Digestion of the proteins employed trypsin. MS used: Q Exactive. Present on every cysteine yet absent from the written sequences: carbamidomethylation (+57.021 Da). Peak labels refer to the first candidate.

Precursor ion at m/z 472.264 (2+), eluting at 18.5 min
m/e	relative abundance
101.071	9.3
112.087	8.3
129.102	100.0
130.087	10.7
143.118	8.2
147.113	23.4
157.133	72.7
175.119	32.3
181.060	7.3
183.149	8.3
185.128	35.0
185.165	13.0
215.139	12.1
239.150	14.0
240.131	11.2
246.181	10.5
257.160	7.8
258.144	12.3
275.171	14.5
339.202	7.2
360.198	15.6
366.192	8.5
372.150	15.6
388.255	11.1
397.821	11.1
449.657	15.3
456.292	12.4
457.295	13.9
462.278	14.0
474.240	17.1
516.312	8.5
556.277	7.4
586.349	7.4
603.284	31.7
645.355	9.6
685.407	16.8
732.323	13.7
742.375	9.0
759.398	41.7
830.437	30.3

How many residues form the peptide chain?
8 residues in total.

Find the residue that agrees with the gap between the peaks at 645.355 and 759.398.
The observed gap, 114.043, agrees with the residue mass of asparagine (N), 114.043.

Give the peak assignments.
Q immonium 101.071
y1-H2O 129.102
y1-NH3 130.087
y1 147.113
a2 157.133
b2 185.128
y2-H2O 257.160
y2-NH3 258.144
y2 275.171
int. NEQ 372.150
y3 388.255
y4 516.312
b5 556.277
y5 645.355
y6-NH3 742.375
y6 759.398
y7 830.437

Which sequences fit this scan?
1. LANEQIQK (99%)

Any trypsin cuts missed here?
The peptide contains none.

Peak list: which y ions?
y1, y2, y3, y4, y5, y6 and y7.

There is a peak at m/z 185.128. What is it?
mz=185.128; ion=b2; description=the first 2 residues (LA), charge 1+